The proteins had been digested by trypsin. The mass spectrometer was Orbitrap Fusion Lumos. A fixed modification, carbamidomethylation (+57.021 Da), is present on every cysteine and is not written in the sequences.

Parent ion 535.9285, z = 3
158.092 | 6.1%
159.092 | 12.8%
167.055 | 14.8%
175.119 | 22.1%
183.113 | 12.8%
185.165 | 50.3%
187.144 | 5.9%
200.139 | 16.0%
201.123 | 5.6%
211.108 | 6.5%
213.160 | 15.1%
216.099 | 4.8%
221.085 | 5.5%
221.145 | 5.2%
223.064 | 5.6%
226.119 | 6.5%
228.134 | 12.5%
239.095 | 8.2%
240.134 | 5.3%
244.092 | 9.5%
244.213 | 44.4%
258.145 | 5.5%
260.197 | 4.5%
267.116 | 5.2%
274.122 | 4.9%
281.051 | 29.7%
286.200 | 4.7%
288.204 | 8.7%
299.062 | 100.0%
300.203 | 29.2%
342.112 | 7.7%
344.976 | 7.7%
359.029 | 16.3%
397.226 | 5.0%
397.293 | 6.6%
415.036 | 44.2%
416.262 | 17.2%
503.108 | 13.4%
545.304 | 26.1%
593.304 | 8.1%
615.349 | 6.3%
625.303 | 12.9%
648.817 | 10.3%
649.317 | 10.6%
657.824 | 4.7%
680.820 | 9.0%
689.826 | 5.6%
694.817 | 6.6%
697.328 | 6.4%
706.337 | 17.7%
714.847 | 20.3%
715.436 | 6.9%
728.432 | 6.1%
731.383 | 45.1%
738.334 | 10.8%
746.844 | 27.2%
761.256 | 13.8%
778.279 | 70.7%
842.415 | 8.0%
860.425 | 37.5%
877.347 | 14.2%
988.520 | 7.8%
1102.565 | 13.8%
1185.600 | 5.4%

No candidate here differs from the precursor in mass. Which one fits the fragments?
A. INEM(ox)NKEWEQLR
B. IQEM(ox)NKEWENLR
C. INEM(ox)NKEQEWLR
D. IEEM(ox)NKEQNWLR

The answer is A. How many b and y ions match? 12 for A, 3 for B, 10 for C and 3 for D.

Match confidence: firm, 99%
Peak assignments: 175.119 y1, 288.204 y2, 416.262 y3, 545.304 y4, 731.383 y5, 860.425 y6, 988.520 y7, 1102.565 y8, 625.303 y9²⁺, 689.826 y10²⁺, 746.844 y11²⁺, 228.134 b2, 158.092 y1-NH3, 842.415 y6-H2O, 1185.600 y9-CH4SO, 593.304 y9-CH4SO²⁺, 657.824 y10-CH4SO²⁺, 680.820 y10-H2O²⁺, 714.847 y11-CH4SO²⁺, 738.334 y11-NH3²⁺, 211.108 b2-NH3, 200.139 a2, 159.092 imm(W)